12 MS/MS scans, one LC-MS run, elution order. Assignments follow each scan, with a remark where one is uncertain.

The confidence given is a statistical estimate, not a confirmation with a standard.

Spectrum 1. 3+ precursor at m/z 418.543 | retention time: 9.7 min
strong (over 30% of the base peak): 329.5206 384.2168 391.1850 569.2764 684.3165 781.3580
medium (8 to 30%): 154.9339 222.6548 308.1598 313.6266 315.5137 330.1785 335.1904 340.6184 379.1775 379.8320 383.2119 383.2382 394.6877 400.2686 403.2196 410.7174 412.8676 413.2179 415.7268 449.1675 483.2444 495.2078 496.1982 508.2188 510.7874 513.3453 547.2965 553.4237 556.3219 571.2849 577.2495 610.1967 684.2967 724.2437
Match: C[Carbamidomethyl]GH[Carbamidomethyl]TNNLRPK (0.35) / other (0.65)
Peak annotations: y9(2+) at 547.30, y4 at 513.35, y3-17 at 383.24, b6-17 at 724.24, y3 at 400.27, precursor-17(3+) at 412.87, b5-17 at 610.20

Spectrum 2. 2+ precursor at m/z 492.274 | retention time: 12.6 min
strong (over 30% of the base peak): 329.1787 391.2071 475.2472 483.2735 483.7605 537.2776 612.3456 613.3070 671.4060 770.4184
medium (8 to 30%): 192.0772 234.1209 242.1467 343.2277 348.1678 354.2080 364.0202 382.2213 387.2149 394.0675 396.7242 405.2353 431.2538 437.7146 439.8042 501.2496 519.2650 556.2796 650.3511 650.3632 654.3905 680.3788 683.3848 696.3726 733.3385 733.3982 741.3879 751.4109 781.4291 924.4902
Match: [Carbamidomethyl]-RSAPSGPVR (0.85) / other (0.15)
Molecular formula: C40H70N16O13
Peak annotations: b6 at 613.31, y8 at 770.42, precursor-17(2+) at 483.76, y6 at 612.35, precursor-18(2+) at 483.27, y7 at 683.38, b5 at 556.28

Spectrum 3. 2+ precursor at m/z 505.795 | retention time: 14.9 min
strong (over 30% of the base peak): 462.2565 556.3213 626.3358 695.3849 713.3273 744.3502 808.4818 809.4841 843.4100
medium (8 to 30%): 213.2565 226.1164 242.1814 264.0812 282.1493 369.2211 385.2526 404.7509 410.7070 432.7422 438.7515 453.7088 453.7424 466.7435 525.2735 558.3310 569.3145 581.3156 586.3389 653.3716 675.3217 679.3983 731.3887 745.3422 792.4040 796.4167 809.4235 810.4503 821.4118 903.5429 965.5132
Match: not identified

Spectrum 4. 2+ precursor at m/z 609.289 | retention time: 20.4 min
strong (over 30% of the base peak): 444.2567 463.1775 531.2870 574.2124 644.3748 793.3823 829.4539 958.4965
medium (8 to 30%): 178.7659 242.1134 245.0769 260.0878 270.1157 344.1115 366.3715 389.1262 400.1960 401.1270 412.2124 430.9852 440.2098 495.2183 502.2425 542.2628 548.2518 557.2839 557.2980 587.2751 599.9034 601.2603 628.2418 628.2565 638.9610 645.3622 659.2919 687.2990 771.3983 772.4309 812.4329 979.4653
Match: [Carbamidomethyl]-SDEGQLSPATR (0.70) / other (0.30)
Peak annotations: y5 at 531.29, y6 at 644.37, b5 at 574.21, y4 at 444.26, y8 at 829.45, y9 at 958.50, b3 at 389.13, y7 at 772.43, int. DE at 245.08, b6 at 687.30, y8-17 at 812.43, b2 at 260.09

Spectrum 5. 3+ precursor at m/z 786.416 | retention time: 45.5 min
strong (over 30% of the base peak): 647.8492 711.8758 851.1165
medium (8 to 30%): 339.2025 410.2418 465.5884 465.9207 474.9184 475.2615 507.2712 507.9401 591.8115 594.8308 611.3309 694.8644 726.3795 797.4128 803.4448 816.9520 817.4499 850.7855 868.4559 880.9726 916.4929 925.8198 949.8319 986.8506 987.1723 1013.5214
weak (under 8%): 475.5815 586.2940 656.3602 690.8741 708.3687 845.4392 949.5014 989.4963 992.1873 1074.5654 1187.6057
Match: QPAIISQLDPVNERMLNM[Oxidation]IR as its M+3 isotope (0.15) / QPAIISQLDPVNERM[Oxidation]LNMIR as its M+3 isotope (0.15) / other (0.70)
Peak annotations for the first candidate: y7(2+) at 475.26, y11(2+) at 694.86, b4 at 410.24, y7 at 949.50

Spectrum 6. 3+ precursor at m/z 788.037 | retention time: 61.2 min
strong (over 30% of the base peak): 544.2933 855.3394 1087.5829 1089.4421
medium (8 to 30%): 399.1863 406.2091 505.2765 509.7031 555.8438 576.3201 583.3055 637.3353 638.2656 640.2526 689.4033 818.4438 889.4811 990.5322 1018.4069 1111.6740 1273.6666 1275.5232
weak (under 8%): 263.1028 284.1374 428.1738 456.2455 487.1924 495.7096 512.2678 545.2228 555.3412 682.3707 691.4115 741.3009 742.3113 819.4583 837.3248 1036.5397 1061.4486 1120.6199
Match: [Carbamidomethyl]-HLC[Carbamidomethyl]GDTNYAWPTAEIAVMGAK (0.45) / H[Carbamidomethyl]LC[Carbamidomethyl]GDTNYAWPTAEIAVMGAK (0.25) / other (0.30)
Peak annotations for the first candidate: y11 at 1087.58, b9 at 1089.44, b7 at 855.34, y11(2+) at 544.29, y10 at 990.53, y9 at 889.48, b8 at 1018.41, y12(2+) at 637.34, y6 at 576.32, b10 at 1275.52, y4 at 406.21, y5 at 505.28, b10(2+) at 638.27, y8 at 818.44, b8(2+) at 509.70, int. PTAE at 399.19, b5 at 640.25, y12 at 1273.67, int. PTAEIA at 583.31, y7 at 689.40, b9(2+) at 545.22, b7(2+) at 428.17, b7-18 at 837.32, a9 at 1061.45, int. WP at 284.14, b6 at 741.30

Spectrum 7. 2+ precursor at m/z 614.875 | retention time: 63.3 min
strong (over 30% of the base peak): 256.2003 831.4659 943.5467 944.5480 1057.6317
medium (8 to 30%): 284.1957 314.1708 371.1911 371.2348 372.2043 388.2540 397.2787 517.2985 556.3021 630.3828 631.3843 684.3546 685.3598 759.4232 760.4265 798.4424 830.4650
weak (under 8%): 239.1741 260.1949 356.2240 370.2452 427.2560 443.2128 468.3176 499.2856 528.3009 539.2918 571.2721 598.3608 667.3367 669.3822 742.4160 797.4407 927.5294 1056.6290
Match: [Carbamidomethyl]-KGLLELRASGK (0.25) / other (0.75)
Peak annotations: y7 at 760.43, y6 at 631.38, y7-17(2+) at 372.20, y7-18 at 742.42, b3 at 356.22, b5 at 598.36

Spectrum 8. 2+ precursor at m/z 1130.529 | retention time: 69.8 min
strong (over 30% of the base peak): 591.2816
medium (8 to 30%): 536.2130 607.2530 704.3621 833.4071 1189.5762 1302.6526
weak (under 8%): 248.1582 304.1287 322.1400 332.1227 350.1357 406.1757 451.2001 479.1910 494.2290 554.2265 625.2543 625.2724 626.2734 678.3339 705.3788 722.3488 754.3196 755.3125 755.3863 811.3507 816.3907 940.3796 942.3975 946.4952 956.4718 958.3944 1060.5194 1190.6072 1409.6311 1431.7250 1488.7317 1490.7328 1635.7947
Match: E[Carbamidomethyl]YFGAFGEIENIELPMDTK (0.35) / [Carbamidomethyl]-EYFGAFGEIENIELPMDTK (0.20) / other (0.45)
Peak annotations for the first candidate: y5 at 591.28, b5-18 at 607.25, y6 at 704.36, b4-18 at 536.21, y7 at 833.41, y10 at 1189.58, y11 at 1302.65, b2-18 at 332.12, b8-18 at 940.38, b6-18 at 754.32, b3-18 at 479.19, b2 at 350.14, y13 at 1488.73, y9 at 1060.52, y12 at 1431.73, b4 at 554.23, b12-18 at 1409.63, b5 at 625.25, y4 at 494.23, b7-18 at 811.35, a2 at 322.14, y2 at 248.16, b8 at 958.39, y8 at 946.50, y14 at 1635.79, y7-17 at 816.39

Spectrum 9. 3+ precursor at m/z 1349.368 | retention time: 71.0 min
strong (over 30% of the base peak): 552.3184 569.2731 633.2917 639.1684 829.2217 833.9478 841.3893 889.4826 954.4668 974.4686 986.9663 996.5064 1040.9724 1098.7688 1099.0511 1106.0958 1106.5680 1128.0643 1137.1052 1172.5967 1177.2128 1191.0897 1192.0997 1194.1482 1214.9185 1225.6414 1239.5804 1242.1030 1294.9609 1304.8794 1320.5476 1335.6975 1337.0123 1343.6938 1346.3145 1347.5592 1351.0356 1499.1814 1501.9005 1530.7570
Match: no reliable match

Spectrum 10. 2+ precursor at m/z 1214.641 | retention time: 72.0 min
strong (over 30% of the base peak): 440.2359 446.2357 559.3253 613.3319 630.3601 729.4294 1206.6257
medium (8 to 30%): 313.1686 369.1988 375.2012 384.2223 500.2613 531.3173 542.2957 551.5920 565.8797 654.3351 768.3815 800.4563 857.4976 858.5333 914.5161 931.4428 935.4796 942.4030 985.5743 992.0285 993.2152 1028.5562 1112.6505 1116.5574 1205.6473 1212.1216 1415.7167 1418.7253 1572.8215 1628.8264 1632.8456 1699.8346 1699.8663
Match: [Carbamidomethyl]-FGLALAVAGGVVNSALYNVDAGHR (0.75) / other (0.25)
Peak annotations: b6 at 630.36, b5 at 559.33, b4 at 446.24, y4 at 440.24, b7 at 729.43, b3 at 375.20, precursor-18(2+) at 1205.65, y17 at 1699.87, y20(2+) at 992.03, b8 at 800.46, y3 at 369.20, y19(2+) at 935.48, y16 at 1628.83, b12 at 1112.65, y13 at 1415.72, y7 at 768.38, b9 at 857.50, b10 at 914.52, y6 at 654.34, y8 at 931.44

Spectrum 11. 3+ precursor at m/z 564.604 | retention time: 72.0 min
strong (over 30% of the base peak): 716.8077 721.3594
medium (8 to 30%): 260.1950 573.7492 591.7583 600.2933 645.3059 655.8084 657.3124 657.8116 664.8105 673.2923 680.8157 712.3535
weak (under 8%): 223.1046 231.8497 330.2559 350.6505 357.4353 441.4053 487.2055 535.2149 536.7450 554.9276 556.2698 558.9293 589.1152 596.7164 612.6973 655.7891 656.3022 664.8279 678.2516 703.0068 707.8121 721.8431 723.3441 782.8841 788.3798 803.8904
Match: SYLENPAFMLLDLK plus a calcium ion in place of two protons (+37.947 Da), site not determined (0.30) / other (0.70)
Peak annotations: y12(2+) at 721.36, y2 at 260.20, y11(2+) at 664.81, y10(2+) at 600.29, y11-18(2+) at 655.81, y12-18(2+) at 712.35, a2 at 223.10, precursor-17(3+) at 558.93, y11-17(2+) at 656.30

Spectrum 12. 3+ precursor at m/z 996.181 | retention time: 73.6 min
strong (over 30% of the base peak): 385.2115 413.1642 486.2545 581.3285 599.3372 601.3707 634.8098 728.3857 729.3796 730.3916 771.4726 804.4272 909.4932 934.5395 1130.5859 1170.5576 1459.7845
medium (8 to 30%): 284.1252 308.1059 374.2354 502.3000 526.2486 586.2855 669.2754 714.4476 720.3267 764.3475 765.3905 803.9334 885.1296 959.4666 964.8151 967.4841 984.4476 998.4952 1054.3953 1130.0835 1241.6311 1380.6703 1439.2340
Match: [Carbamidomethyl]-LDVTIEPSEEPLFPADELYGIVGANLK (0.75) / other (0.25)
Peak annotations: y14(2+) at 730.39, b6 at 728.39, b5-18 at 581.33, y8 at 771.47, y14 at 1459.78, b10 at 1170.56, b5 at 599.34, b3 at 385.21, b4 at 486.25, y9 at 934.54, y21(2+) iso1 at 1130.59, y6 at 601.37, y7 at 714.45, y21(2+) at 1130.08, y5 at 502.30, y15(2+) at 803.93, b12 at 1380.67, int. PADEL at 526.25, int. PAD at 284.13, y3 at 374.24

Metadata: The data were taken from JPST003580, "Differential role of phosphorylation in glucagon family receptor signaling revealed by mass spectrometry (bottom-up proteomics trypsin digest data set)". In terms of species, the sample is from Homo sapiens. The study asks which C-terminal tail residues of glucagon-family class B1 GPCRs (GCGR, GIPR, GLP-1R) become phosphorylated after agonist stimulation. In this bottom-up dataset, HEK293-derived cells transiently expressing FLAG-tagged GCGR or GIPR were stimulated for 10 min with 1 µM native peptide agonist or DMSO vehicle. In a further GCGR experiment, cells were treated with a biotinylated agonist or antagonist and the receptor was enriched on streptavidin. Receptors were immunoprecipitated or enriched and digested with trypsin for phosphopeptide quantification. The sample: strain: FreeStyle 293-F; material: cells; treatment: biotinylated GCGR antagonist; dose: 1 µM; time: 10 min. Protease: trypsin.